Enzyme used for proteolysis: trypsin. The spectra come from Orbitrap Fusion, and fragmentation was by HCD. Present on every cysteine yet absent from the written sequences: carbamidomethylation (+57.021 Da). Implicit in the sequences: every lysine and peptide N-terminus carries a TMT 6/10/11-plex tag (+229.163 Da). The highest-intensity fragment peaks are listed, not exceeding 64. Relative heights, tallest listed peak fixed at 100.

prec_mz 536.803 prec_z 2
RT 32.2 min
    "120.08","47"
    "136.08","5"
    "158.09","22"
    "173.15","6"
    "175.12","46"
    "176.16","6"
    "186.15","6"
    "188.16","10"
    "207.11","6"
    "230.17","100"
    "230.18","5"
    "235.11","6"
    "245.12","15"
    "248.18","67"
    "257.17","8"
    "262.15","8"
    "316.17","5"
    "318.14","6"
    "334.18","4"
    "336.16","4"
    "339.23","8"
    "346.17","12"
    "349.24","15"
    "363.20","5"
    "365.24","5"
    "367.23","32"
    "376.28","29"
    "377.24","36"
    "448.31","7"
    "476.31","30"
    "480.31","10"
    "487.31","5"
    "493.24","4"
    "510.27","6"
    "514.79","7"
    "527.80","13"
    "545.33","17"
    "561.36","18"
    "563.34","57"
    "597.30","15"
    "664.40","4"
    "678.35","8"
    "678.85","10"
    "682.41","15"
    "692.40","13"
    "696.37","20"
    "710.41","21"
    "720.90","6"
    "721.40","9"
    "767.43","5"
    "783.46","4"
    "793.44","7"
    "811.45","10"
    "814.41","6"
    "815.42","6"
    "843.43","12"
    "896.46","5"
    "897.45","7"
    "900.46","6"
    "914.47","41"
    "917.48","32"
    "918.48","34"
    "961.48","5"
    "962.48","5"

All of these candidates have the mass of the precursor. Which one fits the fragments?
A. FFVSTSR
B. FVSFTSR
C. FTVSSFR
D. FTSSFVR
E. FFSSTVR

Best fit: B

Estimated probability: 99%
Peaks accounted for:
120.08 imm. F
158.09 y1-NH3
175.12 y1
207.11 int(SF-CO)
230.17 intact tag
235.11 int(SF)
245.12 y2-NH3
262.15 y2
316.17 int(VSF-H2O)
318.14 int(SFT-H2O)
334.18 int(VSF)
336.16 int(SFT)
346.17 y3-NH3
349.24 a1
363.20 y3
377.24 b1
448.31 a2
476.31 b2
493.24 y4-NH3
510.27 y4
527.80 precursor-H2O++
545.33 b3-H2O
563.34 b3
597.30 y5
678.35 y6-H2O
682.41 a4
692.40 b4-H2O
696.37 y6
710.41 b4
783.46 a5
793.44 b5-H2O
811.45 b5